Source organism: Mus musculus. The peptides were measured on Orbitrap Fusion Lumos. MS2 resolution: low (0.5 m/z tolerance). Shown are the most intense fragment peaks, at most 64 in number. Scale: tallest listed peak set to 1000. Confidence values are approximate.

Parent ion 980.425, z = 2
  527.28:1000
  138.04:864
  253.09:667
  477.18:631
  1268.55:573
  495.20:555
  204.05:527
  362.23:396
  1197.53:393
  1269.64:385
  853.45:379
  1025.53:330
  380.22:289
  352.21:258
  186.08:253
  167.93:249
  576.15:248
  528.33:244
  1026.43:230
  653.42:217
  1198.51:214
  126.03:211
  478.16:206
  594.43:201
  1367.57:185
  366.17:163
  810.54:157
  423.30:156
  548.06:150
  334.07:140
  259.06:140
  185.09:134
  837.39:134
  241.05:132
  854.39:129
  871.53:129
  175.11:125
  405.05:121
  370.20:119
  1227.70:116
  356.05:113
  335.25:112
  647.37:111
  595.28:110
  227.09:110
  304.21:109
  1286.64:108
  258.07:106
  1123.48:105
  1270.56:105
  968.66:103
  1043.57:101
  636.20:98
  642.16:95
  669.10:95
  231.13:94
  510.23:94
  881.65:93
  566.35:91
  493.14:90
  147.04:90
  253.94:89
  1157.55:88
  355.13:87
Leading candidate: EIHDVAGDGDSLGS[Phospho]PGPTR (confidence 0.95)
Chemical formula: C77H123N24O34P
Cleavages seen: 6 of 18
Protein match: Centrosomal protein of 170 kDa protein B (Cep170b, Q80U49)
Order not fixed by the main ion series: E1-H3, A6-D8, G9-S14, P15-T18
What each peak is: 527.28: y5 | 477.18: b4-H2O | 1268.55: y14-H3PO4 | 495.20: b4 | 362.23: b3-H2O | 1197.53: y13-H3PO4 | 1269.64: y14-H3PO4 isotope | 853.45: y9-H3PO4 | 1025.53: y11-H3PO4 | 380.22: b3 | 352.21: a3 | 576.15: b5-H2O | 528.33: y5 isotope | 1026.43: y11-H3PO4 isotope | 653.42: y7-H3PO4 | 1198.51: y13-H3PO4 isotope | 478.16: b4-H2O isotope | 594.43: b5 | 1367.57: y15-H3PO4 | 810.54: y17-H3PO4++ | 259.06: y2-NH3 | 837.39: b8 | 854.39: y9-H3PO4 isotope | 175.11: y1 | 647.37: b6-H2O | 258.07: y2-H2O | 1123.48: y11 | 968.66: y10-H3PO4 | 510.23: y5-NH3 | 566.35: a5 | 355.13: y3-H2O